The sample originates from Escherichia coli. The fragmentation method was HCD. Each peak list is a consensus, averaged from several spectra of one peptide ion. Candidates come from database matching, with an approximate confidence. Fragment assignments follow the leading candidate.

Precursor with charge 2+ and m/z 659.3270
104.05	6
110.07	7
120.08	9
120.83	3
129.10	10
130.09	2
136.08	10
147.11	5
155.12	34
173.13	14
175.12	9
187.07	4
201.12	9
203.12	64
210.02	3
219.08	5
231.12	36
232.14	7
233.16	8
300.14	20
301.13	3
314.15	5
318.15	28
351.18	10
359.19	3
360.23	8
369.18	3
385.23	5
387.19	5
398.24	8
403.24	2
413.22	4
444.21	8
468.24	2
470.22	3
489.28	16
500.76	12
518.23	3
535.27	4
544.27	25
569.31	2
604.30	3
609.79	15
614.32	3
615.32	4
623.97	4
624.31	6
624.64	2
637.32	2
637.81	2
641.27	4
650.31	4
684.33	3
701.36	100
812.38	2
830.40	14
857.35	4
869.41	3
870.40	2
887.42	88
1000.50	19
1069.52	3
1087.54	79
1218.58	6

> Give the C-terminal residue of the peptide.
The residue is arginine (R).

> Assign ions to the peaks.
y1 at 175.12; y2 at 232.14; y3 at 360.23; y4 at 489.28; y5 at 604.30; y6 at 701.36; y6^2 at 351.18; y7 at 830.40; y8 at 887.42; y8^2 at 444.21; y9 at 1000.50; y9^2 at 500.76; y10 at 1087.54; y10^2 at 544.27; y11 at 1218.58; y11^2 at 609.79; b2 at 231.12; b3 at 318.15; y6-NH3 at 684.33; y7-H2O at 812.38; y8-H2O at 869.41; y8-NH3 at 870.40; b3-H2O at 300.14; b4-H2O at 413.22; a2 at 203.12; int. SL-CO at 173.13; int. GE at 187.07; int. SL at 201.12; int. MS at 219.08; int. SLGE at 387.19; int. PDEK at 470.22; immonium M at 104.05; b3-H2O+i at 301.13

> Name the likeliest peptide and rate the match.
  VMSLGEPDEKGR	0.99

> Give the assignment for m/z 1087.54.
At m/z 1087.54: y10, corresponding to the last 10 residues (SLGEPDEKGR), charge 1+.

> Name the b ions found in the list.
b2 and b3.

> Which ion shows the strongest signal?
Peak m/z 701.36 -> y6: the last 6 residues (PDEKGR), charge 1+.